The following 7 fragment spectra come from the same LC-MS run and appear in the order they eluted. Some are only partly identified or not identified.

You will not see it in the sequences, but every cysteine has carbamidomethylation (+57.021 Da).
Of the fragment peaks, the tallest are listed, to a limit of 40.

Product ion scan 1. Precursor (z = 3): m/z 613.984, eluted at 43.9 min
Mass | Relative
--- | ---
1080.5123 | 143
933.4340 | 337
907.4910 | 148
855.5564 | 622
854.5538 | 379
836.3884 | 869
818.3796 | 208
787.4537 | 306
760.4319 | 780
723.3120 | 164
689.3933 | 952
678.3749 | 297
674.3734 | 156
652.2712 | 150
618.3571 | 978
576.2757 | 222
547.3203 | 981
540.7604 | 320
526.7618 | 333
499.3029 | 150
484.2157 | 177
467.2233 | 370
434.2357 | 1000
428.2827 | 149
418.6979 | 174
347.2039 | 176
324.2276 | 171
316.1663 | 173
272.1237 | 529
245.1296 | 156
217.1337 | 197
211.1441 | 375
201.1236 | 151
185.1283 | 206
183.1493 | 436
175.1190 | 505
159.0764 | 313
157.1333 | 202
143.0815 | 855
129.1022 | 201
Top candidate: LAAGHGVDDPFAAAISATR 99%
Modified residues: none
Monoisotopic mass: 1838.9275 Da
Measured neutral mass: 1838.930 Da
Marked peaks: y1 175.1190; y3 347.2039; y4 434.2357; y5 547.3203; y6 618.3571; y7 689.3933; y8 760.4319; y9 907.4910; b2 185.1283; b9 836.3884; b9++ 418.6979; b10 933.4340; b10++ 467.2233; b11 1080.5123; b11++ 540.7604; b12++ 576.2757; b6-H2O++ 245.1296; b9-H2O 818.3796; a2 157.1333; internal AA 143.0815; internal SA 159.0764; internal IS 201.1236; internal GVD 272.1237; internal PFA 316.1663

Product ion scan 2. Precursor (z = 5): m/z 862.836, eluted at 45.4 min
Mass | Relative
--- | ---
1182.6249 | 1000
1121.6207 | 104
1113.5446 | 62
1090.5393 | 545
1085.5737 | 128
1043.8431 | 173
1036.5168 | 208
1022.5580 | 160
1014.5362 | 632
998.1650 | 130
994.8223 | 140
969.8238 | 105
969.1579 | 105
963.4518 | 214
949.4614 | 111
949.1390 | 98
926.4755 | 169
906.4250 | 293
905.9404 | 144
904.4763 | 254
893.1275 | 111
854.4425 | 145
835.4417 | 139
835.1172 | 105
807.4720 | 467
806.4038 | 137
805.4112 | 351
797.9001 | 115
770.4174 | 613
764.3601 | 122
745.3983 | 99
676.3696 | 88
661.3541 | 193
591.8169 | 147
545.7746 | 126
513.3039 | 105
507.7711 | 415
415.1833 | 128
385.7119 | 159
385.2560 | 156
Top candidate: AIAKEYEVADIDSETGDPIKRPATSADHFPAPFPNEIAAR 90%
Modified residues: none
Monoisotopic mass: 4309.1291 Da
Measured neutral mass: 4309.144 Da
Marked peaks: y7 770.4174; y7++ 385.7119; y9 1014.5362; y9++ 507.7711; y10 1085.5737; y11 1182.6249; y11++ 591.8169; y23+++ 835.1172; y27+++ 969.1579; y28+++ 998.1650; y29+++ 1036.5168; b5 513.3039; b6 676.3696; b7 805.4112; b8 904.4763; b10 1090.5393; b10++ 545.7746; internal EVAD 415.1833

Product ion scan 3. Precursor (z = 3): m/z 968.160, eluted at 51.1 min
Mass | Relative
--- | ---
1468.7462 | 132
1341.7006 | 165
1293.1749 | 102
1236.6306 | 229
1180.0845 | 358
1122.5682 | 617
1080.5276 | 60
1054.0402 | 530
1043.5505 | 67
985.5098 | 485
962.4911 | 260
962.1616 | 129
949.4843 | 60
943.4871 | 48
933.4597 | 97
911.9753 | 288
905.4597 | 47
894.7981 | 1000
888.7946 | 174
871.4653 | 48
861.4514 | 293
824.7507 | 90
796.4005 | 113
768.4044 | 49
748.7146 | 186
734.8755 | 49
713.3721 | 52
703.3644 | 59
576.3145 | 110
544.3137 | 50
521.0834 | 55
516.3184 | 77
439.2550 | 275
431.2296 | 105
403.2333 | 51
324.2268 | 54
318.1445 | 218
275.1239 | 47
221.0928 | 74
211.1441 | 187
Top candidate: GYPLLDHHFTPRPGAAETAFVYSISR 90%
Modified residues: none
Monoisotopic mass: 2901.4562 Da
Measured neutral mass: 2901.458 Da
Marked peaks: y7 871.4653; y9 1043.5505; y14 1468.7462; y14++ 734.8755; y16++ 861.4514; y17++ 911.9753; y18++ 985.5098; y19++ 1054.0402; y20++ 1122.5682; y21++ 1180.0845; y22++ 1236.6306; y23++ 1293.1749; y24++ 1341.7006; y24+++ 894.7981; b2 221.0928; b3 318.1445; b4 431.2296; b5 544.3137; b7 796.4005; b8 933.4597; b9 1080.5276; a4 403.2333; a5 516.3184; a7 768.4044; a8 905.4597; prec-H2O+++ 962.1616; prec-NH3+++ 962.4911; internal PL 211.1441; internal HH 275.1239; internal PLL 324.2268; internal PLLD 439.2550; internal PLLDH 576.3145; internal PLLDHH 713.3721

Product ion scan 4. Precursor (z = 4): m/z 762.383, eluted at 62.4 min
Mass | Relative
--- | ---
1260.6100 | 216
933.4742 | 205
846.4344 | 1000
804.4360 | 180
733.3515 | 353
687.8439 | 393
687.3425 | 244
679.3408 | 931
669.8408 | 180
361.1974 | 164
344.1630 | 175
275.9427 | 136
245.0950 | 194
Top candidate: KGM[+15.9949]DTLALPM[+15.9949]VANFPAPPTEEASTAIWR 90%
Modified residues: oxidation on M3 and oxidation on M10
Monoisotopic mass: 3045.4940 Da
Measured neutral mass: 3045.503 Da
Marked peaks: y2 361.1974; y7 804.4360; y8 933.4742; y12++ 679.3408; b7 733.3515; b8 846.4344; b12 1260.6100; b13++ 687.8439; internal PM[+15.9949] 245.0950; internal PM[+15.9949]V 344.1630

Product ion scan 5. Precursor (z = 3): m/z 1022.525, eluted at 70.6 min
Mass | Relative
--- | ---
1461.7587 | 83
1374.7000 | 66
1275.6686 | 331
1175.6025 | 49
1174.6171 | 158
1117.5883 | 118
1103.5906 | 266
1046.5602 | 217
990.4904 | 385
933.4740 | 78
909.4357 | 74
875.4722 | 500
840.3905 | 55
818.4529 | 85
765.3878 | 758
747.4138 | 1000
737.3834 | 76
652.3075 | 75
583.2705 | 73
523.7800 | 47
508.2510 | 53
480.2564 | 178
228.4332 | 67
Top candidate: HAADLSGLPALADDSGLSVTALDGAPGIFSAR 90%
Modified residues: none
Monoisotopic mass: 3064.5465 Da
Measured neutral mass: 3064.553 Da
Marked peaks: y4 480.2564; y7 747.4138; y8 818.4529; y9 875.4722; y10 990.4904; y11 1103.5906; y12 1174.6171; y13 1275.6686; y15 1461.7587; b5 508.2510; b7 652.3075; b8 765.3878; b10 933.4740; b11 1046.5602; b11++ 523.7800; b12 1117.5883; internal PALADD 583.2705

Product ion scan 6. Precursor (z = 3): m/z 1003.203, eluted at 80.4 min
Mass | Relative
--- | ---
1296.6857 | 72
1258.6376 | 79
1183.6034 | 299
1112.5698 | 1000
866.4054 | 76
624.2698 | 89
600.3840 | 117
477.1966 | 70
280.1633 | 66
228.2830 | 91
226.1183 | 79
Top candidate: AEFEFIGAAPQPGVILALAPQGDDGALALR 60%
Measured neutral mass: 3006.587 Da
Marked peaks: y6 600.3840; y11 1112.5698; y12 1183.6034; y13 1296.6857; b4 477.1966; b5 624.2698; internal PQ 226.1183

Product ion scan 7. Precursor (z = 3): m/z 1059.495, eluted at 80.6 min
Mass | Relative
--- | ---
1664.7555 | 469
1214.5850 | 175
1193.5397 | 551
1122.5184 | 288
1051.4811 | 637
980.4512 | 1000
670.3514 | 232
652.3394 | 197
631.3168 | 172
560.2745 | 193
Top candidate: AQVSQGVPEWMWLGADEVAAAGYEAAEANR 90%
Modified residues: none
Monoisotopic mass: 3175.4669 Da
Measured neutral mass: 3175.463 Da
Marked peaks: y5 560.2745; y6 631.3168; y9 980.4512; y10 1051.4811; y11 1122.5184; y17 1664.7555; b7 670.3514; b7-H2O 652.3394

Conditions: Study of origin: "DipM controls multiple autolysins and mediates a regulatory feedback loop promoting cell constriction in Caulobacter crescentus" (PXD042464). The sample analysed here came from Caulobacter vibrioides. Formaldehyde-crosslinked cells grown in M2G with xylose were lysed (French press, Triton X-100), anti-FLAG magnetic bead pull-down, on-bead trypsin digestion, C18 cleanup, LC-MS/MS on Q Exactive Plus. Peptides were generated by digestion with trypsin. Note that the data were acquired on Q Exactive Plus with HCD fragmentation.